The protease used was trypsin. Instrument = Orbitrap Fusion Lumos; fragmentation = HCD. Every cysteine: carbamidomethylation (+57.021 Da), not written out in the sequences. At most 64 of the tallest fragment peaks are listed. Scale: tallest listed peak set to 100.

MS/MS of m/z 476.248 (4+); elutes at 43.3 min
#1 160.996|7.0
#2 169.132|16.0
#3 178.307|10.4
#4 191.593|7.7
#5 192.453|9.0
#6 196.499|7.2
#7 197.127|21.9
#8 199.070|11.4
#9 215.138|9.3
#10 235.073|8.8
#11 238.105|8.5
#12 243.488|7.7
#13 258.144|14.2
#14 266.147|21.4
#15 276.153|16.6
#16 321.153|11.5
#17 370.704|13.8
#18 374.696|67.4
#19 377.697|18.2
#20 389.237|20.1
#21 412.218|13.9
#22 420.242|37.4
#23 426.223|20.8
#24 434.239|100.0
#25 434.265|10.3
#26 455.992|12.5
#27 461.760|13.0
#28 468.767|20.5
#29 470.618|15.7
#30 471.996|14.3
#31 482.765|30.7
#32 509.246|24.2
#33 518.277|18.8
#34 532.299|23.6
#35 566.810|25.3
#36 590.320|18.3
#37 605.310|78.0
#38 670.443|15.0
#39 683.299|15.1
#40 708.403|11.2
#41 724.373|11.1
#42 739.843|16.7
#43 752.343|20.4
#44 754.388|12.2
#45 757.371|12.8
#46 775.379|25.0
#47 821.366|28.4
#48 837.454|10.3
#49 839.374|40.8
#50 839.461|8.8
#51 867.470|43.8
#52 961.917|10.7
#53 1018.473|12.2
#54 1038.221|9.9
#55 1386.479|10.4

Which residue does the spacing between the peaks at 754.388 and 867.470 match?
Gap 113.082: leucine or isoleucine (L/I), residue mass 113.084.

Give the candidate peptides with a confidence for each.
LKDHM[Oxidation]LIPVSM[Oxidation]SELEK
Conf.: secure
Close rivals: -

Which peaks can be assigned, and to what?
- 276.153: y2
- 389.237: y3
- 518.277: y4
- 605.310: y5
- 752.343: y6
- 839.374: y7
- 321.153: b5^2
- 754.388: b6
- 377.697: b6^2
- 867.470: b7
- 434.239: b7^2
- 482.765: b8^2
- 532.299: b9^2
- 757.371: b13^2
- 258.144: y2-H2O
- 775.379: y7-CH4SO
- 821.366: y7-H2O
- 1018.473: y9-NH3
- 509.246: y9-H2O^2
- 566.810: b10-H2O^2
- 169.132: PV-CO internal
- 197.127: PV internal
- 235.073: SM[Oxidation] internal

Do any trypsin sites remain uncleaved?
1 skipped, after K2.

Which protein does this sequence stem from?
N(G),N(G)-dimethylarginine dimethylaminohydrolase 1 (DDAH1, O94760), residues 252 to 267.